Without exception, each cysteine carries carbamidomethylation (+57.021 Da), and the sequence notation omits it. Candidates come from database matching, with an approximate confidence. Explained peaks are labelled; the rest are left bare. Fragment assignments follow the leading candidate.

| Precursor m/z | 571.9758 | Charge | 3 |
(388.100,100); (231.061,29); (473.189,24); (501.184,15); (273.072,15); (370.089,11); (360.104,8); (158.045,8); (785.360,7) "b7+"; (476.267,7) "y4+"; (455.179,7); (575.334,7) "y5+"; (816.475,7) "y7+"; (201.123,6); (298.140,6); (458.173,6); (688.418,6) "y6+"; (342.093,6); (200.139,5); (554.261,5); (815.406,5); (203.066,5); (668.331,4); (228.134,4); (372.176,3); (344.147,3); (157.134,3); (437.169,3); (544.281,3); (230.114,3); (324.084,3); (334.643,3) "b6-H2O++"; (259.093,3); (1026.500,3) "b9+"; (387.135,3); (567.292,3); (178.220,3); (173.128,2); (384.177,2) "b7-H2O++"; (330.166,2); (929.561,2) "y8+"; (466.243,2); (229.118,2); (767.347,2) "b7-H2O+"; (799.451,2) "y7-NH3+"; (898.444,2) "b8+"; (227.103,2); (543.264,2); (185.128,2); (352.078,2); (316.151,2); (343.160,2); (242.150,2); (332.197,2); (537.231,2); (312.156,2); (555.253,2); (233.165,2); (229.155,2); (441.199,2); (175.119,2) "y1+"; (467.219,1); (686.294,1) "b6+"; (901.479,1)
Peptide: HDGQFTVIQLVGMLR (confidence 90%)
PTMs: none; Elemental formula: C76H124N22O21S; Monoisotopic mass: 1712.9032 Da; Mass error: +1.4 ppm; Explained intensity: 14%; Backbone bonds with an ion: 7 of 14; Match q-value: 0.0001; Protein match: Ephrin type-A receptor 7 (EPHA7, Q15375); Position in protein: 726-740; Taxon: Homo sapiens

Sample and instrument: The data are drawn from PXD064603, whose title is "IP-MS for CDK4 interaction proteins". The sample originates from Homo sapiens. Peptides were generated by digestion with trypsin. Instrument and fragmentation method: Orbitrap Fusion Lumos, HCD.